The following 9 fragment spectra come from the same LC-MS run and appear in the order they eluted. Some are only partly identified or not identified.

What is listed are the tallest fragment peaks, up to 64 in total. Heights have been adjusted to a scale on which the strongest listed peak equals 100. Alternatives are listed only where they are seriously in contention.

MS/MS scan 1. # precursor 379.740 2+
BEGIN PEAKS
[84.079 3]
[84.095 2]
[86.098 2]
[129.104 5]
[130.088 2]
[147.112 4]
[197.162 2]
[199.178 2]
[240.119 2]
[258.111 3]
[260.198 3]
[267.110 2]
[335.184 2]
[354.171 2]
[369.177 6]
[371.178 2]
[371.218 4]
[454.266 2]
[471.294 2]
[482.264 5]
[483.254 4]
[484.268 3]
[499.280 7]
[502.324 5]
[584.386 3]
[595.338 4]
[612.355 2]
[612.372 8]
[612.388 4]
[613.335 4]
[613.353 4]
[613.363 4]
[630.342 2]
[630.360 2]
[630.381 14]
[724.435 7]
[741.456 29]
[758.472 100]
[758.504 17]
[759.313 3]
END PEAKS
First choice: KAGIEIK
How sure: 0.50
Not ruled out: another sequence or form (confidence 0.50)
Fragment matches:
y_1: 147.112
y_2: 260.198
y_4: 502.324
y_6: 630.381
b_5: 499.280
b_6: 612.372
y_1-NH3: 130.088
y_6-NH3: 613.353
b_5-NH3: 482.264
b_6-NH3: 595.338
a_5: 471.294
precursor: 758.472
immonium L/I: 86.098

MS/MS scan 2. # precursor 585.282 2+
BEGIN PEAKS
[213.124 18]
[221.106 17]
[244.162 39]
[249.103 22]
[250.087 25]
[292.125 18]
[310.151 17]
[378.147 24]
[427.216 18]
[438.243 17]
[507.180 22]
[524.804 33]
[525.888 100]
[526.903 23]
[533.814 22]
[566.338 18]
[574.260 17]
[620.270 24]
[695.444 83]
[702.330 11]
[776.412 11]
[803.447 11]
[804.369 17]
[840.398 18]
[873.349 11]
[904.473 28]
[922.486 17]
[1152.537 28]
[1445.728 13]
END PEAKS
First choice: unknown

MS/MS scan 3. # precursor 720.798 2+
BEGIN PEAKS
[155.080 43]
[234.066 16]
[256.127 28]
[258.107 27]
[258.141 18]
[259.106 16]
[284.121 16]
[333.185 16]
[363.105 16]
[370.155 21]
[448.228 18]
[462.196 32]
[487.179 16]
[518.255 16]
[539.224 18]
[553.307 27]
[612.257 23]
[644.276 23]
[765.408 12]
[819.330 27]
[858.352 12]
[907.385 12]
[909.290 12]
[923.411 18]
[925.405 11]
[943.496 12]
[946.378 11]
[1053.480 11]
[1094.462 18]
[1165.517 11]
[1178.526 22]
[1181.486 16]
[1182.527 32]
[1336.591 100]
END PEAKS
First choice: no reliable match

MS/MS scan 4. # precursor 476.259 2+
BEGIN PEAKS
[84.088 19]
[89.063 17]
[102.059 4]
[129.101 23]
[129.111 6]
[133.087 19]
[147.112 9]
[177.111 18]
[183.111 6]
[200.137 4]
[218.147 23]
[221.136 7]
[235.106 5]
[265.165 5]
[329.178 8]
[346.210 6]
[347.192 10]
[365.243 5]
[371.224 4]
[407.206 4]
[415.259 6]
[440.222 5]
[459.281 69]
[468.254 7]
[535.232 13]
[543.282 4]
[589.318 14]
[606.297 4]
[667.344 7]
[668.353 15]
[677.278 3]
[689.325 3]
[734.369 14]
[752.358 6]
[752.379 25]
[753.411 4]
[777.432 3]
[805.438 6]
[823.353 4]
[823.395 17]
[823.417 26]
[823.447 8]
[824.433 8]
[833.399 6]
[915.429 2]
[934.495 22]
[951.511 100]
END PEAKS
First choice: KAYLEEAK
How sure: 0.95
Not ruled out: -
Fragment matches:
y_1: 147.112
y_2: 218.147
y_3: 347.192
y_5: 589.318
y_6: 752.379
y_7: 823.417
b_2: 200.137
b_6: 734.369
y_1-H2O: 129.101
y_3-H2O: 329.178
b_2-NH3: 183.111
precursor: 951.511

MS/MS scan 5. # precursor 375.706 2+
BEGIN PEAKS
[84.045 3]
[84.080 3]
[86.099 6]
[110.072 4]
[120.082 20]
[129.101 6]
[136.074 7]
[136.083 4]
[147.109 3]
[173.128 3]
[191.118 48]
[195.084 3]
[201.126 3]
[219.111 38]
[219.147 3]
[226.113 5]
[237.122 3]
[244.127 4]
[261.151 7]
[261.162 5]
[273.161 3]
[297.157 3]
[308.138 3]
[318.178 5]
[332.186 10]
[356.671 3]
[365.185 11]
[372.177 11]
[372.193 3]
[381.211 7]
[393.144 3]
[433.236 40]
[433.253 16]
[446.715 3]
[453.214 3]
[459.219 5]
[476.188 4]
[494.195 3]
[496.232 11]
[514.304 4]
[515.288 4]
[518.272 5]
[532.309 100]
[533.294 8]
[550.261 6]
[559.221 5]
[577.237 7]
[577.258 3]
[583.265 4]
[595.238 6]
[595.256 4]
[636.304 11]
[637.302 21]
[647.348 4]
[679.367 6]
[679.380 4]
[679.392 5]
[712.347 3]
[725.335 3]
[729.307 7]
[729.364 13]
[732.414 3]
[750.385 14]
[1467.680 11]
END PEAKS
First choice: AFVTANK
How sure: 0.45
Not ruled out: another sequence or form (confidence 0.55)
Fragment matches:
y_1: 147.109
y_2: 261.151
y_3: 332.186
y_4: 433.236
y_5: 532.309
y_6: 679.380
b_2: 219.111
b_3: 318.178
y_1-H2O: 129.101
y_2-NH3: 244.127
y_5-H2O: 514.304
y_5-NH3: 515.288
a_2: 191.118
immonium K-NH3: 84.080
immonium F: 120.082

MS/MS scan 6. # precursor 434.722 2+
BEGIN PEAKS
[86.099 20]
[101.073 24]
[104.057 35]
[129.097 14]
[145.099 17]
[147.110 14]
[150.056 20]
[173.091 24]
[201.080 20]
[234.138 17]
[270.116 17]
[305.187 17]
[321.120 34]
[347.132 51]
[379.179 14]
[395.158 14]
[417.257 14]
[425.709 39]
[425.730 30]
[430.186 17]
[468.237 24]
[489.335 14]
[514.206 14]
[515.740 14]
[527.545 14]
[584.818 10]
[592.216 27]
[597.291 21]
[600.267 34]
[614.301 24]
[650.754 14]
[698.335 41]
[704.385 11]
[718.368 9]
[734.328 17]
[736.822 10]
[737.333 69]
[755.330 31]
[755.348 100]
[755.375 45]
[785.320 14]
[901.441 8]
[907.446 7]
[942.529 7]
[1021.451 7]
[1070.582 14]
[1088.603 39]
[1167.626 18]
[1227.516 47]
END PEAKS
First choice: LGTEYASK
How sure: 0.90
Not ruled out: -
Fragment matches:
y_3: 305.187
y_4: 468.237
y_5: 597.291
y_6: 698.335
y_7: 755.348
y_7-H2O: 737.333
immonium L/I: 86.099

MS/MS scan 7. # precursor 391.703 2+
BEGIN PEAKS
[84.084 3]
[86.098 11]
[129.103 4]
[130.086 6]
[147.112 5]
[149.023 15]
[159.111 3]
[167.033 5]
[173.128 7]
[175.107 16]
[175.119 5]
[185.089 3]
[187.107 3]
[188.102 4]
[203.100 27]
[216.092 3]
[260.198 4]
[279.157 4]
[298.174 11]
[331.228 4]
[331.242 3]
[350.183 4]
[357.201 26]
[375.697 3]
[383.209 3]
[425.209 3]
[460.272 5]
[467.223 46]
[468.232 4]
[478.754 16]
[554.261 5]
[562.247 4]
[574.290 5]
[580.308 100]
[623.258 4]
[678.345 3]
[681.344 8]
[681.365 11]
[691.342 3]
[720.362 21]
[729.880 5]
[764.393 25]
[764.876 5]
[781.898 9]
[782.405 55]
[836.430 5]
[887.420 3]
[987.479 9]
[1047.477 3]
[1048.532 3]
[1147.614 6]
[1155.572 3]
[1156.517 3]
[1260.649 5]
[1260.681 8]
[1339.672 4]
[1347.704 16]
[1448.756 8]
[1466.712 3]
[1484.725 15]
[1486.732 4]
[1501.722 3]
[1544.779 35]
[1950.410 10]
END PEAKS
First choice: unknown

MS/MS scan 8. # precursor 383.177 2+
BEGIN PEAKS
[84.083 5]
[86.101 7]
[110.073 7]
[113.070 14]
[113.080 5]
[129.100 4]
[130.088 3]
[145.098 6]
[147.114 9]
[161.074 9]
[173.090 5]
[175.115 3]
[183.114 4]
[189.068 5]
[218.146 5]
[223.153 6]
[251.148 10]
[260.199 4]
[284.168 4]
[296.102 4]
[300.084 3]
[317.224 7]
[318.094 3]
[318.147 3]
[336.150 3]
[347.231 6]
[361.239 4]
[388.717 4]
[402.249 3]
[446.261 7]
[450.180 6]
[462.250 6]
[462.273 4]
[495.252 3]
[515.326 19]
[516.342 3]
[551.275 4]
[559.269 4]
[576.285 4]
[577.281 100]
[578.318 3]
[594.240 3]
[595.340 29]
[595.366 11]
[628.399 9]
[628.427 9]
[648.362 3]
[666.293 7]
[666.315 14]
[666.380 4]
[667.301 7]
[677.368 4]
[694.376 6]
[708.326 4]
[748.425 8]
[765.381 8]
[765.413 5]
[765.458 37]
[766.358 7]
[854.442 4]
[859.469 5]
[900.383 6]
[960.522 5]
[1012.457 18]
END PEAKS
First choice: GMDDSLK
How sure: 0.90
Not ruled out: -
Fragment matches:
y_1: 147.114
y_2: 260.199
y_3: 347.231
y_4: 462.250
y_5: 577.281
y_6: 708.326
b_2: 189.068
y_1-NH3: 130.088
y_5-H2O: 559.269
a_2: 161.074
int DDS-H2O: 300.084
int DDS: 318.094

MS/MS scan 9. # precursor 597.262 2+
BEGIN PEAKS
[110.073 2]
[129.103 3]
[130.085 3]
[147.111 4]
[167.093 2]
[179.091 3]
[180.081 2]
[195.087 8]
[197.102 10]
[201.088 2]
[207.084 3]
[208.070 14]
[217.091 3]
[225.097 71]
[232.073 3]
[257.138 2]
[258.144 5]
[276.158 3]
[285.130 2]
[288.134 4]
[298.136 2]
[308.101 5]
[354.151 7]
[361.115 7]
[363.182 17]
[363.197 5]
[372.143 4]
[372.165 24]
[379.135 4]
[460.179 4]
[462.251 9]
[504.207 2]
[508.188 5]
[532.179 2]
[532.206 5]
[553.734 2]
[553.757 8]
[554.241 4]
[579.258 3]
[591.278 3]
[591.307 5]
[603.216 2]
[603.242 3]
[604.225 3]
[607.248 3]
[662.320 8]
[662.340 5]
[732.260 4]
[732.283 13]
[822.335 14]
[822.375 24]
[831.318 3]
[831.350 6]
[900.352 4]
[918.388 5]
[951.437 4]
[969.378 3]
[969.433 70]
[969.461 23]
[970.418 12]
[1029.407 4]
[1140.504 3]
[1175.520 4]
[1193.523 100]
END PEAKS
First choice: unassigned

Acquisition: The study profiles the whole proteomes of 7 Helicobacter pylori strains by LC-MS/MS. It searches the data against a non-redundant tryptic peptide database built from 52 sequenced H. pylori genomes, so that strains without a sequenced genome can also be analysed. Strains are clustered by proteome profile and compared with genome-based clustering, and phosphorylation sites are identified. Sample details: organism: Helicobacter pylori. The peptides come from proteins digested with trypsin.